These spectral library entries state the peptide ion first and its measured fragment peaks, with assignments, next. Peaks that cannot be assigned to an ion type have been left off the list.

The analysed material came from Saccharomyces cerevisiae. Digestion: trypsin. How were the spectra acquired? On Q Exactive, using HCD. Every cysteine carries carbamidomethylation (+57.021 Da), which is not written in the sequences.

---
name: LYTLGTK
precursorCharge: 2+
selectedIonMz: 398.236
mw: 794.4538
data:
  - mz: 74.061
    intensity: 2
    label: "imm. T"
  - mz: 84.082
    intensity: 6
    label: "imm. K-NH3"
  - mz: 86.097
    intensity: 100
    label: "imm. L/I"
  - mz: 129.103
    intensity: 10
    label: "y1-H2O"
  - mz: 130.087
    intensity: 3
    label: "y1-NH3"
  - mz: 136.076
    intensity: 54
    label: "imm. Y"
  - mz: 147.113
    intensity: 6
    label: "y1"
  - mz: 159.076
    intensity: 2
    label: "int. GT"
  - mz: 187.145
    intensity: 4
    label: "int. TL-CO"
  - mz: 197.129
    intensity: 2
    label: "int. TL-H2O"
  - mz: 215.140
    intensity: 4
    label: "int. TL"
  - mz: 230.151
    intensity: 2
    label: "y2-H2O"
  - mz: 247.108
    intensity: 2
    label: "int. YT-H2O"
  - mz: 248.161
    intensity: 5
    label: "y2"
  - mz: 249.160
    intensity: 55
    label: "a2"
  - mz: 265.120
    intensity: 1
    label: "int. YT"
  - mz: 272.161
    intensity: 2
    label: "int. TLG"
  - mz: 277.155
    intensity: 7
    label: "b2"
  - mz: 287.172
    intensity: 3
    label: "y3-H2O"
  - mz: 305.182
    intensity: 19
    label: "y3"
  - mz: 332.686
    intensity: 2
    label: "y6-H2O^2"
  - mz: 360.193
    intensity: 1
    label: "b3-H2O"
  - mz: 373.207
    intensity: 3
    label: "int. TLGT"
  - mz: 389.230
    intensity: 8
    label: "precursor-H2O^2"
  - mz: 418.267
    intensity: 9
    label: "y4"
  - mz: 501.304
    intensity: 3
    label: "y5-H2O"
  - mz: 519.315
    intensity: 53
    label: "y5"
  - mz: 664.366
    intensity: 7
    label: "y6-H2O"
  - mz: 682.377
    intensity: 22
    label: "y6"
Match probability: 99%

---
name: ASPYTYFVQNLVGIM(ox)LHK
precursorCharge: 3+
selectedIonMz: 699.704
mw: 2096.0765
data:
  - mz: 147.113
    intensity: 10
    label: "y1"
  - mz: 159.076
    intensity: 17
    label: "b2"
  - mz: 238.119
    intensity: 9
    label: "b3-H2O"
  - mz: 267.148
    intensity: 8
    label: "y2-NH3"
  - mz: 284.171
    intensity: 9
    label: "y2"
  - mz: 344.162
    intensity: 8
    label: "int. PYT-H2O"
  - mz: 357.703
    intensity: 9
    label: "y6^2"
  - mz: 362.173
    intensity: 14
    label: "int. PYT"
  - mz: 407.235
    intensity: 9
    label: "y7^2"
  - mz: 525.234
    intensity: 9
    label: "int. PYTY"
  - mz: 544.292
    intensity: 15
    label: "y4"
  - mz: 647.009
    intensity: 17
    label: "y16^3"
  - mz: 650.397
    intensity: 21
    label: "y6-CH4SO"
  - mz: 672.306
    intensity: 25
    label: "int. PYTYF"
  - mz: 707.901
    intensity: 10
    label: "y12^2"
  - mz: 714.397
    intensity: 100
    label: "y6"
  - mz: 749.467
    intensity: 10
    label: "y7-CH4SO"
  - mz: 771.371
    intensity: 20
    label: "int. PYTYFV"
  - mz: 789.434
    intensity: 9
    label: "y13^2"
  - mz: 813.467
    intensity: 65
    label: "y7"
  - mz: 839.951
    intensity: 21
    label: "y14^2"
  - mz: 840.453
    intensity: 25
    label: "y14^2+i"
  - mz: 926.546
    intensity: 11
    label: "y8"
  - mz: 970.011
    intensity: 10
    label: "y16^2"
  - mz: 970.510
    intensity: 15
    label: "y16^2+i"
  - mz: 976.593
    intensity: 8
    label: "y9-CH4SO"
  - mz: 1040.591
    intensity: 14
    label: "y9"
  - mz: 1168.654
    intensity: 9
    label: "y10"
Match probability: 99%

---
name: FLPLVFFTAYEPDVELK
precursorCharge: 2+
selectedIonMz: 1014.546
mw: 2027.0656
data:
  - mz: 183.149
    intensity: 50
    label: "int. LP-CO"
  - mz: 211.144
    intensity: 82
    label: "int. LP"
  - mz: 233.165
    intensity: 24
    label: "a2"
  - mz: 247.145
    intensity: 10
    label: "int. VF"
  - mz: 260.197
    intensity: 22
    label: "y2"
  - mz: 261.160
    intensity: 18
    label: "b2"
  - mz: 310.214
    intensity: 100
    label: "int. PLV"
  - mz: 358.213
    intensity: 34
    label: "b3"
  - mz: 457.284
    intensity: 47
    label: "int. PLVF"
  - mz: 471.298
    intensity: 13
    label: "b4"
  - mz: 488.308
    intensity: 18
    label: "y4"
  - mz: 570.365
    intensity: 16
    label: "b5"
  - mz: 604.350
    intensity: 26
    label: "int. PLVFF"
  - mz: 700.388
    intensity: 83
    label: "y6"
  - mz: 811.425
    intensity: 12
    label: "y7-H2O"
  - mz: 829.428
    intensity: 23
    label: "y7"
  - mz: 884.464
    intensity: 12
    label: "y15^2"
  - mz: 992.497
    intensity: 40
    label: "y8"
  - mz: 1063.529
    intensity: 43
    label: "y9"
  - mz: 1164.581
    intensity: 63
    label: "y10"
  - mz: 1311.644
    intensity: 83
    label: "y11"
  - mz: 1458.713
    intensity: 100
    label: "y12"
Match probability: 99%

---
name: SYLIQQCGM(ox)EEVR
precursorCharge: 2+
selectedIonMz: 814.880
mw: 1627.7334
data:
  - mz: 136.076
    intensity: 11
    label: "imm. Y"
  - mz: 175.119
    intensity: 11
    label: "y1"
  - mz: 218.060
    intensity: 18
    label: "int. CG"
  - mz: 223.108
    intensity: 27
    label: "a2"
  - mz: 242.150
    intensity: 8
    label: "int. IQ"
  - mz: 251.103
    intensity: 76
    label: "b2"
  - mz: 274.187
    intensity: 11
    label: "y2"
  - mz: 364.187
    intensity: 100
    label: "b3"
  - mz: 449.277
    intensity: 6
    label: "a4"
  - mz: 477.271
    intensity: 12
    label: "b4"
  - mz: 567.737
    intensity: 10
    label: "y9-H2O^2"
  - mz: 568.236
    intensity: 11
    label: "y9-H2O^2+i"
  - mz: 576.742
    intensity: 8
    label: "y9^2"
  - mz: 633.286
    intensity: 6
    label: "y10^2"
  - mz: 672.336
    intensity: 6
    label: "y6-CH4SO"
  - mz: 736.329
    intensity: 22
    label: "y6"
  - mz: 832.358
    intensity: 11
    label: "y7-CH4SO"
  - mz: 896.364
    intensity: 25
    label: "y7"
  - mz: 960.423
    intensity: 15
    label: "y8-CH4SO"
  - mz: 1024.417
    intensity: 44
    label: "y8"
  - mz: 1088.485
    intensity: 19
    label: "y9-CH4SO"
  - mz: 1135.454
    intensity: 12
    label: "y9-NH3"
  - mz: 1152.479
    intensity: 62
    label: "y9"
  - mz: 1265.562
    intensity: 19
    label: "y10"
  - mz: 1378.651
    intensity: 7
    label: "y11"
Match probability: 90%

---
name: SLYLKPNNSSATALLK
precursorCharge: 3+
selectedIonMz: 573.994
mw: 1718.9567
data:
  - mz: 129.102
    intensity: 71
    label: "y1-H2O"
  - mz: 130.086
    intensity: 10
    label: "y1-NH3"
  - mz: 136.076
    intensity: 58
    label: "imm. Y"
  - mz: 147.113
    intensity: 20
    label: "y1"
  - mz: 173.129
    intensity: 100
    label: "a2"
  - mz: 201.124
    intensity: 28
    label: "b2"
  - mz: 242.186
    intensity: 8
    label: "y2-H2O"
  - mz: 260.197
    intensity: 9
    label: "y2"
  - mz: 364.188
    intensity: 6
    label: "b3"
  - mz: 558.315
    intensity: 11
    label: "y11^2"
  - mz: 616.402
    intensity: 6
    label: "y6"
  - mz: 622.356
    intensity: 16
    label: "y12^2"
  - mz: 678.894
    intensity: 6
    label: "y13^2"
  - mz: 703.437
    intensity: 11
    label: "y7"
  - mz: 751.916
    intensity: 6
    label: "y14-NH3^2"
  - mz: 760.429
    intensity: 38
    label: "y14^2"
  - mz: 904.498
    intensity: 6
    label: "y9"
  - mz: 1115.607
    intensity: 44
    label: "y11"
Match probability: 99%

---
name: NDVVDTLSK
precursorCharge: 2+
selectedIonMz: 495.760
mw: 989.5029
data:
  - mz: 72.082
    intensity: 86
    label: "imm. V"
  - mz: 74.061
    intensity: 16
    label: "imm. T"
  - mz: 84.082
    intensity: 32
    label: "imm. K-NH3"
  - mz: 86.097
    intensity: 100
    label: "imm. L/I"
  - mz: 87.056
    intensity: 34
    label: "a1"
  - mz: 88.040
    intensity: 30
    label: "imm. D"
  - mz: 129.103
    intensity: 42
    label: "y1-H2O"
  - mz: 130.086
    intensity: 15
    label: "y1-NH3"
  - mz: 147.113
    intensity: 24
    label: "y1"
  - mz: 173.129
    intensity: 9
    label: "int. LS-CO"
  - mz: 183.114
    intensity: 17
    label: "int. LS-H2O"
  - mz: 187.144
    intensity: 9
    label: "int. TL-CO"
  - mz: 197.129
    intensity: 22
    label: "int. TL-H2O"
  - mz: 201.124
    intensity: 41
    label: "int. LS"
  - mz: 202.083
    intensity: 28
    label: "a2"
  - mz: 215.139
    intensity: 12
    label: "int. TL"
  - mz: 230.078
    intensity: 78
    label: "b2"
  - mz: 234.145
    intensity: 27
    label: "y2"
  - mz: 316.151
    intensity: 8
    label: "int. VDT"
  - mz: 329.146
    intensity: 29
    label: "b3"
  - mz: 448.279
    intensity: 19
    label: "y4"
  - mz: 563.304
    intensity: 43
    label: "y5"
  - mz: 662.373
    intensity: 93
    label: "y6"
  - mz: 761.440
    intensity: 49
    label: "y7"
  - mz: 876.466
    intensity: 16
    label: "y8"
Match probability: 99%